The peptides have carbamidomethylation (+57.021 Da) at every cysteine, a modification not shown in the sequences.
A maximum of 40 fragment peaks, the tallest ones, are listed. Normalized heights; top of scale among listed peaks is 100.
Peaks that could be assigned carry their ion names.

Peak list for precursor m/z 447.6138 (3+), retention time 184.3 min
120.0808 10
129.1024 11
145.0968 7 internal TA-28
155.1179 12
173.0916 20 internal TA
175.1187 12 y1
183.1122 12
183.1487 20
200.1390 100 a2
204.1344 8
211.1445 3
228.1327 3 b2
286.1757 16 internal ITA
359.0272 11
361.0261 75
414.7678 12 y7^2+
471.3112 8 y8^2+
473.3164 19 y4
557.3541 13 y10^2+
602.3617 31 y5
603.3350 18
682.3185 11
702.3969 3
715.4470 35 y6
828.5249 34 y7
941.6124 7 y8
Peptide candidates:
#1 NITAILIEGLKR - 75%
#2 NITAILLEGLKR - 25%

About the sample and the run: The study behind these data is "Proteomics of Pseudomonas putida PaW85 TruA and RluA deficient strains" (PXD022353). Source species: Pseudomonas putida KT2440. Recorded for this sample: strain: PaW85 (KT2440 isogenic); material: whole cells; genotype: wild type; medium: M9 glucose + casamino acids; time: mid-log phase. The peptides come from proteins digested with trypsin. Spectra were acquired on LTQ Orbitrap XL.